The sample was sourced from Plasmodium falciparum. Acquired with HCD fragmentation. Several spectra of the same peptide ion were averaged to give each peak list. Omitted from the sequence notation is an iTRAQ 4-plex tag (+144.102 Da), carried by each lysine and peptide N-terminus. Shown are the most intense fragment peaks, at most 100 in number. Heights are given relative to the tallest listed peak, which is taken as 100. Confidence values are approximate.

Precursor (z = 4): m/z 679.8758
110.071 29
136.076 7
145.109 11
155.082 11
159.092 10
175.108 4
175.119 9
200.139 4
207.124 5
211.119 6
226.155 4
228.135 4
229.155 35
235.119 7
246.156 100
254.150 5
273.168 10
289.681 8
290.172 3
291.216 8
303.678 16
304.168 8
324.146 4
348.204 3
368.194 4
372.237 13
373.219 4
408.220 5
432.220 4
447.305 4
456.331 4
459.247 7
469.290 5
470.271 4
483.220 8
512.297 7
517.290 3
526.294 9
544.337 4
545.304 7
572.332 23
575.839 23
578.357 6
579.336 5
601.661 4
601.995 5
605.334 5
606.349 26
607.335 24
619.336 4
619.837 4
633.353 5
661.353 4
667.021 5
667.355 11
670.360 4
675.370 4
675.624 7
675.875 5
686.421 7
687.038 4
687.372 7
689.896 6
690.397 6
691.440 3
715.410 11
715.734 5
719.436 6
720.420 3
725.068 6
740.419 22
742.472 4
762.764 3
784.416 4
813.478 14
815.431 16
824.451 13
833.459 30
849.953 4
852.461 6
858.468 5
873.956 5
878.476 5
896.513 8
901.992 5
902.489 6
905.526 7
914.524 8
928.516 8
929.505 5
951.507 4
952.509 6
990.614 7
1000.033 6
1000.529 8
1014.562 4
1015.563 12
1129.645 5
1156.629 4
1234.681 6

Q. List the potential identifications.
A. QWLLQTHWTLDKYGILADAR
Certainty: very high, 99%

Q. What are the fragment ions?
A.
ion	m/z
y2	246.156
y13++	833.459
imm. H	110.071
b3	572.332
y9++	575.839
y12++	740.419
b5	813.478
b18+++	824.451
y7	715.410
whole tag	145.109
b1	273.168
imm. W	159.092
b7++	526.294
y1	175.119
b6-H2O	896.513
b6	914.524
precursor-NH3++++	675.624
b14+++ iso1	687.372
b2	459.247
imm. Y	136.076
y5	545.304
y11++ iso1	690.397
y11++	689.896
y15++	952.509
y14++ iso1	902.489
y8	878.476
precursor-NH3++++ iso1	675.875
y10++	633.353
y14++	901.992
y14+++ iso1	601.995
precursor-H2O++++	675.370
b14+++	687.038
b8++ iso1	619.837
b8++	619.336
HW internal	324.146
a3	544.337
y4	432.220
y14+++	601.661
b7-H2O++	517.290

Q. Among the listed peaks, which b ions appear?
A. b1, b2, b3, b5, b6, b7, b8, b14 and b18.

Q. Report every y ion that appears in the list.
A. y1, y2, y4, y5, y7, y8, y9, y10, y11, y12, y13, y14 and y15.